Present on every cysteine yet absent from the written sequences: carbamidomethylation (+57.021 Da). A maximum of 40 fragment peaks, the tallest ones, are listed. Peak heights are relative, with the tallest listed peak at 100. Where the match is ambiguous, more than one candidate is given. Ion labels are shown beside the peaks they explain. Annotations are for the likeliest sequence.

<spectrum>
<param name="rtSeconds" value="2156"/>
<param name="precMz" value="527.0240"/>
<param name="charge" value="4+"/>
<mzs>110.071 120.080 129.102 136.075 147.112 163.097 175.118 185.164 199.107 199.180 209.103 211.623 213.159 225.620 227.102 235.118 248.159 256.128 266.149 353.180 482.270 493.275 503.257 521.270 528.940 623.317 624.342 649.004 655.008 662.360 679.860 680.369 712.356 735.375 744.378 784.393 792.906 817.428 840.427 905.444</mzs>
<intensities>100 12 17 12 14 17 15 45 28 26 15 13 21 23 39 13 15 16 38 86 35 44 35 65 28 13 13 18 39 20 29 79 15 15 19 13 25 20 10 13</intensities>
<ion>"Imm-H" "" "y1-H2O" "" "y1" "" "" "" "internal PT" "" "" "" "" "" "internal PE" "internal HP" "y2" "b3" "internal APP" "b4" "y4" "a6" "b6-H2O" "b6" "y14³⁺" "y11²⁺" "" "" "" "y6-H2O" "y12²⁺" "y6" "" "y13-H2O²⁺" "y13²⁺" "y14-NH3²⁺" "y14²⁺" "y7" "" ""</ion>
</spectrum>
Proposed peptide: PSAPPAPELNNSLHPTPHTK
Estimated confidence: very high
Alternative assignments: none
Modified residues: none
Chemical formula: C93H145N27O29
Share of listed intensity explained: 72%
Taxon: Homo sapiens

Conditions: Sample organism: Homo sapiens. Recorded for this sample: strain: HEK293; material: cells; method: SILAC labelling; fraction: 04. Protease for the digest: trypsin. Which fragmentation method? HCD.